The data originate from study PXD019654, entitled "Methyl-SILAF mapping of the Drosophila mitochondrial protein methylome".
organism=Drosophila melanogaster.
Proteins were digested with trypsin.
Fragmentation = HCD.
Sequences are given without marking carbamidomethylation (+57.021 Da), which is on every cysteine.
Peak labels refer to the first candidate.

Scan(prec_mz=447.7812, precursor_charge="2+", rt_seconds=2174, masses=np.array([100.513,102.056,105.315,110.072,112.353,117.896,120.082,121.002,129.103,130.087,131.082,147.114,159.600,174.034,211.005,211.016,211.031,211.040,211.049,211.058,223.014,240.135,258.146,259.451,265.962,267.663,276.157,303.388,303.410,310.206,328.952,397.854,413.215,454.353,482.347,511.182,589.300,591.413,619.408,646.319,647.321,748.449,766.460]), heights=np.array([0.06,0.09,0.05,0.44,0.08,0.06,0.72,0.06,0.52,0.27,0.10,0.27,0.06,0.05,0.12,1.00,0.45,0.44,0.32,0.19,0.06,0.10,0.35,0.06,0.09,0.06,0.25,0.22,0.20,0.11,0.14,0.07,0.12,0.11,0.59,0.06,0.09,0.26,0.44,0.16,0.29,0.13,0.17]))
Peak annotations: 147.114 [y1]; 276.157 [y2]; 413.215 [y3]; 482.347 [b4]; 619.408 [b5]; 310.206 [b5²⁺]; 748.449 [b6]; 129.103 [y1-H2O]; 130.087 [y1-NH3]; 258.146 [y2-H2O]; 454.353 [a4]; 591.413 [a5]; 102.056 [imm. E]; 110.072 [imm. H]
Best hit: RIIVHEK
Confidence: 80%
Measured neutral mass: 893.548 Da